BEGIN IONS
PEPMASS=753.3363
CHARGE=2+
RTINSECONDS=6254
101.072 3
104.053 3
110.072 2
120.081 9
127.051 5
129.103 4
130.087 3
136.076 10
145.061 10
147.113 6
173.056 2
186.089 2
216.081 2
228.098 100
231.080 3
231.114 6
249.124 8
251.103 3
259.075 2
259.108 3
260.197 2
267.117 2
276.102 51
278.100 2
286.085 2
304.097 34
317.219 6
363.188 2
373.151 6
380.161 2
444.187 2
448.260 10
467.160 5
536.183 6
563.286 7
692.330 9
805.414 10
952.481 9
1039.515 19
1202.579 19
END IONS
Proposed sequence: [Carbamidomethyl]-DMYSFLEDMGLK (more likely than not); else D[Carbamidomethyl]MYSFLEDMGLK (less likely)
Marked peaks (best match): 104.053 [M immonium]; 120.081 [F immonium]; 129.103 [y1-H2O]; 130.087 [y1-NH3]; 136.076 [Y immonium]; 145.061 [a1]; 147.113 [y1]; 173.056 [b1]; 251.103 [YS internal]; 260.197 [y2]; 276.102 [a2]; 286.085 [b2-H2O]; 304.097 [b2]; 317.219 [y3]; 448.260 [y4]; 467.160 [b3]; 536.183 [b4-H2O]; 563.286 [y5]; 692.330 [y6]; 805.414 [y7]; 952.481 [y8]; 1039.515 [y9]; 1202.579 [y10]

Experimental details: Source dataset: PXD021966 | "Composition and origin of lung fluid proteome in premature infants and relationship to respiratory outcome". The biological material was derived from Homo sapiens. Global proteomics of tracheal aspirate and plasma from intubated extremely premature infants with lung injury, to find the composition and origin of lung fluid proteins and candidate biomarkers of later respiratory outcome. This deposit contains tracheal aspirate and plasma runs from different infants. Experimental condition: material: blood plasma; clinical group: intubated premature infant with lung injury. Proteolytic enzyme: trypsin. The fragmentation method was HCD, and the measurements were made on Q Exactive.